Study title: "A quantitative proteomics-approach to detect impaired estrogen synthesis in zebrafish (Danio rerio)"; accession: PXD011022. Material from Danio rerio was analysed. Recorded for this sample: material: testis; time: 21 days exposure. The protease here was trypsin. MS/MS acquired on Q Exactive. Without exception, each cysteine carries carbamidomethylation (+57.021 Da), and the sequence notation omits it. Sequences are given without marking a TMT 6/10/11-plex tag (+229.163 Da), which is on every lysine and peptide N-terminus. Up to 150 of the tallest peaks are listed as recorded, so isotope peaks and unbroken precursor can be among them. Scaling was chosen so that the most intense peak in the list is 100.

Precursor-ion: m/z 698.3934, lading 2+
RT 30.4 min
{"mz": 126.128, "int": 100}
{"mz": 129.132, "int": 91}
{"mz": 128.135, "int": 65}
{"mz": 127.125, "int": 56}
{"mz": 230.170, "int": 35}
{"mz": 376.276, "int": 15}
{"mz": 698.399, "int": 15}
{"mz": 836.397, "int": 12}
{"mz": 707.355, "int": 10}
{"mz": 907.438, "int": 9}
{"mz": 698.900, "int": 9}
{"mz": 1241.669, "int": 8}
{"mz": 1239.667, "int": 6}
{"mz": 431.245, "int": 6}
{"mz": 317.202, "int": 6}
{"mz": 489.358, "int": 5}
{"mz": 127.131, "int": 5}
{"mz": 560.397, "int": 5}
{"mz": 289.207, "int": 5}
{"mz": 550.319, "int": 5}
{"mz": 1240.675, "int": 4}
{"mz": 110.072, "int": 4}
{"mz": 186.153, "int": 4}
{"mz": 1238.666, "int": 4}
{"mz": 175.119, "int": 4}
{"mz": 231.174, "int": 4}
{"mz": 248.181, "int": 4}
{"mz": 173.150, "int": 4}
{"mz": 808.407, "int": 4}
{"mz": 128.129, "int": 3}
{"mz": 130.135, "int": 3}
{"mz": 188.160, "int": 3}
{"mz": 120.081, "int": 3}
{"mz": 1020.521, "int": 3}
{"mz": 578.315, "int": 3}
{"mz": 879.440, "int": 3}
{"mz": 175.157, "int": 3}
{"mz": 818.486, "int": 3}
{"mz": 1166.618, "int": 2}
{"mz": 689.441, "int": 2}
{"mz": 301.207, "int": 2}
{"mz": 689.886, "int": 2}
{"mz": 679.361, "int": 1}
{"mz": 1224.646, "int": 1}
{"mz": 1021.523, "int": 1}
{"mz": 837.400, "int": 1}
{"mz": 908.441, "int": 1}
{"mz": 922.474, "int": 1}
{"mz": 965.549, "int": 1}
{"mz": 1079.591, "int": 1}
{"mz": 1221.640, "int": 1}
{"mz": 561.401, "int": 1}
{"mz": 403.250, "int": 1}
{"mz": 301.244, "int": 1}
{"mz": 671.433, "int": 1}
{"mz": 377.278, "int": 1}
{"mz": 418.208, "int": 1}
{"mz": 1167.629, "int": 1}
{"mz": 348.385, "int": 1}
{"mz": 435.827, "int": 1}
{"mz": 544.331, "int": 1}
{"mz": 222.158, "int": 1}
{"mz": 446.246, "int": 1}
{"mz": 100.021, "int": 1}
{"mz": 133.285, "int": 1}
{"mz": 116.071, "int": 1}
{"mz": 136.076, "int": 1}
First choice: SNFEEALK, probability 99%
Modifications: only the fixed ones
Precursor error: -6.4 ppm
Share of listed intensity explained: 88%
Backbone bonds with an ion: 7 of 7
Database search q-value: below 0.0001
Protein match: Protein disulfide-isomerase (p4hb, A0A0R4IPV5)
Precursor neutral mass: 1394.772 Da
Order not shown by the fragments: none
Assignments:
ion	m/z
Imm-F	120.08
tag reporter	126.13
tag reporter	127.13
tag reporter	127.13
tag reporter	128.13
tag reporter	128.14
tag reporter	129.13
tag reporter	130.14
whole tag	230.17
whole tag iso1	231.17
a1	289.21
b1	317.20
y1	376.28
y1 iso1	377.28
a2	403.25
b2	431.25
y2	489.36
a3	550.32
y3	560.40
y3 iso1	561.40
b3	578.32
y4-H2O	671.43
a4	679.36
y4	689.44
precursor-NH3++	689.89
precursor++	698.40
precursor++ iso1	698.90
b4	707.36
a5	808.41
y5	818.49
b5	836.40
b5 iso1	837.40
a6	879.44
b6	907.44
b6 iso1	908.44
y6	965.55
b7	1020.52
b7 iso1	1021.52
y7	1079.59